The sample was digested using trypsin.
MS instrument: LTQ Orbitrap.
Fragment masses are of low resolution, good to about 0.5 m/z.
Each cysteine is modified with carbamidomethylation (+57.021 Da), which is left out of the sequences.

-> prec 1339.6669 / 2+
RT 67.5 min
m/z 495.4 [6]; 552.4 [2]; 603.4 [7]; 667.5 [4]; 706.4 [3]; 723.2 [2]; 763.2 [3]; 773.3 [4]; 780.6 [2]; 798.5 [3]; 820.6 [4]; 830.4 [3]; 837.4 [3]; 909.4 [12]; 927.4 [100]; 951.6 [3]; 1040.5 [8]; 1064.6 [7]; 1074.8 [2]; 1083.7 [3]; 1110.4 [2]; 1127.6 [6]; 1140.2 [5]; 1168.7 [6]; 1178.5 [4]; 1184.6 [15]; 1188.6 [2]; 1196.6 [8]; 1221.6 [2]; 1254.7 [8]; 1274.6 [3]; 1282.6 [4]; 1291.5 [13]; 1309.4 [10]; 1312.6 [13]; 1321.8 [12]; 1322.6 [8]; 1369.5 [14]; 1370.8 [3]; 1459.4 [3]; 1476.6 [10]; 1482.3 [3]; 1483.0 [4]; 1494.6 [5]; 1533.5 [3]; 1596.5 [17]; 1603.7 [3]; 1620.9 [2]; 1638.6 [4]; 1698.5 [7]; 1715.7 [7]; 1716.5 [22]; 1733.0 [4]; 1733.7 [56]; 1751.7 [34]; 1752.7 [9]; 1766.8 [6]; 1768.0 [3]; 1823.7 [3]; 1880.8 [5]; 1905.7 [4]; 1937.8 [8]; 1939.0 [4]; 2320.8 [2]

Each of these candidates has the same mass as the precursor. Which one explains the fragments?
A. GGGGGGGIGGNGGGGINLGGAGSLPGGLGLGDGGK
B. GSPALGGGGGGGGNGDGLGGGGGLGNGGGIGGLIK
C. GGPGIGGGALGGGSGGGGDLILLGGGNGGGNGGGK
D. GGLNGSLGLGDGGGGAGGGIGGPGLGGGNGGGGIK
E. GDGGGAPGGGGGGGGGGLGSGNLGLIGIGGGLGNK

Answer: A
How many b and y ions match? 26 for A, 2 for B, 2 for C, 8 for D and 8 for E.

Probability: 99%
Annotation:
  603.4 y7
  723.2 b11-H2O
  773.3 y9
  830.4 y10
  837.4 b13-H2O
  909.4 y11-H2O
  927.4 y11
  1040.5 y12
  1064.6 b16-H2O
  1083.7 y27(2+)
  1110.4 y13-NH3
  1127.6 y13
  1140.2 y28(2+)
  1168.7 y29(2+)
  1178.5 b17-H2O
  1184.6 y14
  1196.6 b17
  1282.6 y33(2+)
  1291.5 b18-H2O
  1309.4 b18
  1312.6 y16
  1369.5 y17
  1476.6 b21-H2O
  1494.6 b21
  1533.5 b22-H2O
  1596.5 y19
  1638.6 b23
  1733.7 b24-H2O
  1751.7 b24
  1752.7 b24 iso1
  1766.8 y21
  1823.7 y22
  1880.8 y23
  1905.7 b26
  1937.8 y24
  1939.0 y24 iso1